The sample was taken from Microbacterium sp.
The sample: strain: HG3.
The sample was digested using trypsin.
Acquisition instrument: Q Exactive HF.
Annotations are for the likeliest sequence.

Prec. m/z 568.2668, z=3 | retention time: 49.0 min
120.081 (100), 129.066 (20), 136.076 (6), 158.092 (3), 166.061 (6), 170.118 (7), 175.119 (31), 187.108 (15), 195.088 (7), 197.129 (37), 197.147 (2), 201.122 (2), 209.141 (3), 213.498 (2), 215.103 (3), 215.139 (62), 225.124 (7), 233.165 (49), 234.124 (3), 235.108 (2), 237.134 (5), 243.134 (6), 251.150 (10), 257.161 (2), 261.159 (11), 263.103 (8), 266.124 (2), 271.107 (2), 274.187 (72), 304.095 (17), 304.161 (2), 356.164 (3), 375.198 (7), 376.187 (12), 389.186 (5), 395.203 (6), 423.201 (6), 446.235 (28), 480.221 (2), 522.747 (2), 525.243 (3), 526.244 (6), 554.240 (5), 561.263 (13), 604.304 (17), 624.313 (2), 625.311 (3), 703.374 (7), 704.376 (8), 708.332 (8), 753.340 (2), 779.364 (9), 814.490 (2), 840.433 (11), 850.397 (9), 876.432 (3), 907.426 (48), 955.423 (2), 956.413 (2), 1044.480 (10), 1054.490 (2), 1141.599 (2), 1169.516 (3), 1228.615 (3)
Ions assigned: y1 +R 175.119, y2 +E 304.161, y3 +A 375.198, y4 +A 446.235, y5 +D 561.263, y6 +F 708.332, y7 +A 779.364, y8 +A 850.397, y9 +G 907.426, y10 +H 1044.480, y10^2 522.747, b2 +EI 243.134, y1-17 158.092, b2-18 225.124, b3-18 356.164, a2 215.139, int(GA) 129.066, int(HG) 195.088, int(FD-28) 235.108, int(IH) 251.150, int(FD) 263.103, int(HGA) 266.124, int(MGD) 304.095, int(GDIH) 423.201, immonium F 120.081
Call: EIMGDIHGAAFDAAER
Confidence: near certain, 99%
Modifications: none; Formula: C72H111N21O25S; Calculated mass: 1701.7781 Da; Explained intensity: 56%; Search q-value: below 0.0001; Residues whose order the peaks leave open: E1-I2, M3-I6
Looks chimeric with: LFDVSGGSVHVGGTDVR, charge 3, m/z 567.96; its peaks: b2 261.159, y2 274.187, b3 376.187, y6 604.304, y7 703.374, y8 840.433